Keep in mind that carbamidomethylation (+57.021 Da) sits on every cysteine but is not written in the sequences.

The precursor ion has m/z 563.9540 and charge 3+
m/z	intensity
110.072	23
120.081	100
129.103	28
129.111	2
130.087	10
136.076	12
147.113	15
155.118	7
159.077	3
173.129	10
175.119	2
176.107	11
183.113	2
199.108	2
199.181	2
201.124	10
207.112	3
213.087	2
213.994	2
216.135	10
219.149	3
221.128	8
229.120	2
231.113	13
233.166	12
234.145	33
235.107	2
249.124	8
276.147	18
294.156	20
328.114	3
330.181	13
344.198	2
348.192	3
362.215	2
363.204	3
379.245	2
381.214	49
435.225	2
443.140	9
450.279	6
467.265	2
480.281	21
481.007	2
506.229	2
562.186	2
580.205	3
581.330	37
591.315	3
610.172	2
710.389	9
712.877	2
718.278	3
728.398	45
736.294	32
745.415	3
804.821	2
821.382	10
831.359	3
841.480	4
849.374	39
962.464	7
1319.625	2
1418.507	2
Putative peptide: GVHPDDDLLFTVFSK - 99%
Modified residues: none | Chemical formula: C78H116N18O24 | Theoretical neutral mass: 1688.8410 Da | Precursor error: -0.5 ppm | Explained intensity: 86% | Protein: Plexin-A4 (PLXNA4, Q9HCM2) | Residues: 327-341 | Order not shown by the fragments: G1-H3, P4-D7
Interpreted peaks: immonium H (110.072), immonium F (120.081), a2 (129.103), y1-NH3 (130.087), y1 (147.113), int(TV-CO) (173.129), int(TV-H2O) (183.113), int(TV) (201.124), int(FS-CO) (207.112), int(PD) (213.087), y2-H2O (216.135), int(FT-CO) (221.128), int(DL) (229.120), int(FT-H2O) (231.113), y2 (234.145), int(FS) (235.107), int(FT) (249.124), b3-H2O (276.147), b3 (294.156), int(PDD) (328.114), int(FTV-H2O) (330.181), int(FTV) (348.192), y3-H2O (363.204), y3 (381.214), int(TVFS) (435.225), int(PDDD) (443.140), y4 (480.281), y5 (581.330), y6-H2O (710.389), b7-H2O (718.278), y6 (728.398), b7 (736.294), a8 (821.382), b8-H2O (831.359), y7 (841.480), b8 (849.374), b9 (962.464)

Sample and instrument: The sample was taken from Homo sapiens. Ion dissociation was performed by HCD.